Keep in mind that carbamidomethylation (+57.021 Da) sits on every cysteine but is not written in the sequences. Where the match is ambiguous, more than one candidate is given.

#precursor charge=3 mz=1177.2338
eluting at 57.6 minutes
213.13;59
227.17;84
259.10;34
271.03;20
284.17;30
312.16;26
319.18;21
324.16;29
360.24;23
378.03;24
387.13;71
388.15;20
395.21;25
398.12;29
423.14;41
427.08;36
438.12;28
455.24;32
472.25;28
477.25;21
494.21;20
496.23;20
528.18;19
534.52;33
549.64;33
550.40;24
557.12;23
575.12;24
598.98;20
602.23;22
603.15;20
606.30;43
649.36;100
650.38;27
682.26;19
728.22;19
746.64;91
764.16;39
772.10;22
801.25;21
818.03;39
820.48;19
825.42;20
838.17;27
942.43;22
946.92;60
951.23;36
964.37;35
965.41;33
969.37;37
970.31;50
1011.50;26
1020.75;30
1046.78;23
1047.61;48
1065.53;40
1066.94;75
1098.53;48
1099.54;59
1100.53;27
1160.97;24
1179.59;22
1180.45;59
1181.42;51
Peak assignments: 387.13 -> y3 +VLR | 649.36 -> y5 +FD | 764.16 -> y6 +D | 964.37 -> y8 +SI | 1065.53 -> y9 +T | 1180.45 -> y10 +D | 1046.78 -> y19^2+ | 395.21 -> b3 +KEH | 496.23 -> b4 +T | 284.17 -> b5^2+ +A | 969.37 -> b8 +CEI | 1098.53 -> b9 +E | 549.64 -> b9^2+ | 606.30 -> b10^2+ +L | 946.92 -> b17^2+ | 271.03 -> y2-NH3 | 378.03 -> b3-NH3 | 838.17 -> b7-H2O | 388.15 -> y3 isotope | 650.38 -> y5 isotope | 1181.42 -> y10 isotope
Top candidate: KEHTACEIELPEPVSNGFPDVDTSIDFDVLR (99%)
Modifications: only the fixed ones
Monoisotopic mass: 3528.6719 Da
Bond coverage: 14 of 30
From protein: 2-oxoglutarate dehydrogenase E1 component (odhA, P23129)
Organism: Bacillus subtilis
Observed mass: 3528.680 Da

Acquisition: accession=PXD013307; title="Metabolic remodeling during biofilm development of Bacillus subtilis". Origin (species): Bacillus subtilis subsp. subtilis NCIB 3610 = ATCC 6051 = DSM 10. Digestion enzyme: trypsin. Which fragmentation method? HCD. Fragments were measured at unit resolution, so match them within 0.5 m/z.